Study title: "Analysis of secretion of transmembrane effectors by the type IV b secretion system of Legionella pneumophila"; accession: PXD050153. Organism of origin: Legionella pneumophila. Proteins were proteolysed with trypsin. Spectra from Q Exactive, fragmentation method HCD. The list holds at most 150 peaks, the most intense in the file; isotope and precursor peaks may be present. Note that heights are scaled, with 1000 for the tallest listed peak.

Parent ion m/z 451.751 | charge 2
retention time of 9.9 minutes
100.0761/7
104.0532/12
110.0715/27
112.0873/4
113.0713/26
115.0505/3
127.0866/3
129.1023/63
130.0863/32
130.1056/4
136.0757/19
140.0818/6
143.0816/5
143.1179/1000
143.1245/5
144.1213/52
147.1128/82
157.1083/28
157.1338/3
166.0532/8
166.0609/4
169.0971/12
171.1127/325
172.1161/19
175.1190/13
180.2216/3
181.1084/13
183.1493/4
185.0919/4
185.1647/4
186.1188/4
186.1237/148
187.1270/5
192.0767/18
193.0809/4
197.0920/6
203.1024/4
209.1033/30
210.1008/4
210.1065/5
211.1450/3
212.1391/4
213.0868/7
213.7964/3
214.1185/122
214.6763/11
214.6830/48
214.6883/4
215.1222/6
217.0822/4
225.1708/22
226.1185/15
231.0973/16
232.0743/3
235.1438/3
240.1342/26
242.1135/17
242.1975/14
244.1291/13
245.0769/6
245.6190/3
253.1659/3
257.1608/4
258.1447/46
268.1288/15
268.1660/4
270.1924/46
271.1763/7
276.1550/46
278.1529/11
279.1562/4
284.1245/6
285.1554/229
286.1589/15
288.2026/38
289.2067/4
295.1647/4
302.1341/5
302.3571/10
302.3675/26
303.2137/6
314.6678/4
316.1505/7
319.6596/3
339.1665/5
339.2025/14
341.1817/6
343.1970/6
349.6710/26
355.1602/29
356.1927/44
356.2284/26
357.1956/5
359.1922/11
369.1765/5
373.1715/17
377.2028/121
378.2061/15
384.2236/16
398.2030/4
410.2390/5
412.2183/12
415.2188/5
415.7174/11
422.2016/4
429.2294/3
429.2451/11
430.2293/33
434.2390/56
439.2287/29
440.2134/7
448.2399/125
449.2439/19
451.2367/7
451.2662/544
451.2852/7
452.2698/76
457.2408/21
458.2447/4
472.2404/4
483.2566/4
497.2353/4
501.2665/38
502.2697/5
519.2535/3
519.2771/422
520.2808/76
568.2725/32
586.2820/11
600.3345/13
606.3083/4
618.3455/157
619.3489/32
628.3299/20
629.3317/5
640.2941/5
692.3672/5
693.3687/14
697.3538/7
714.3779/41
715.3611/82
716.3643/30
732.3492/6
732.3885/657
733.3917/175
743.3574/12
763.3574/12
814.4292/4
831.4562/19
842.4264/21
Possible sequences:
- AVNVAATEK 99%
Formula: C38H67N11O14
Monoisotopic mass: 901.4869 Da
Explained intensity: 73%
Backbone bonds with an ion: 8 of 8
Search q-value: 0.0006
Protein match: Acetyl-coenzyme A carboxylase carboxyl transferase subunit beta (accD, A0A129BID4)
Position in protein: 148-156
Species: Legionella pneumophila
Observed mass: 901.487 Da
Ion assignments:
y1	147.1128
y2	276.1550
y3	377.2028
y4	448.2399
y5	519.2771
y6	618.3455
y7	732.3885
y8	831.4562
b2	171.1127
b3	285.1554
b4	384.2236
y1-H2O	129.1023
y1-NH3	130.0863
y2-H2O	258.1447
y3-H2O	359.1922
y4-H2O	430.2293
y5-H2O	501.2665
y6-H2O	600.3345
y7-H2O	714.3779
y7-NH3	715.3611
y8-NH3	814.4292
b3-NH3	268.1288
a2	143.1179
a3	257.1608
a4	356.2284
AA internal	143.0816
VN-CO internal	186.1237
TE-CO internal	203.1024
TE-H2O internal	213.0868
VN internal	214.1185
AAT-H2O internal	226.1185
TE internal	231.0973
AAT internal	244.1291
ATE-H2O internal	284.1245
ATE internal	302.1341
VAAT internal	343.1970
NVAA internal	356.1927
AATE internal	373.1715
y1-H2O isotope	130.1056
a2 isotope	144.1213
b2 isotope	172.1161
VN-CO internal isotope	187.1270
b3 isotope	286.1589
NVAA internal isotope	357.1956
y3 isotope	378.2061
y4 isotope	449.2439
y5-H2O isotope	502.2697
y5 isotope	520.2808
y6 isotope	619.3489
y7-NH3 isotope	716.3643
y7 isotope	733.3917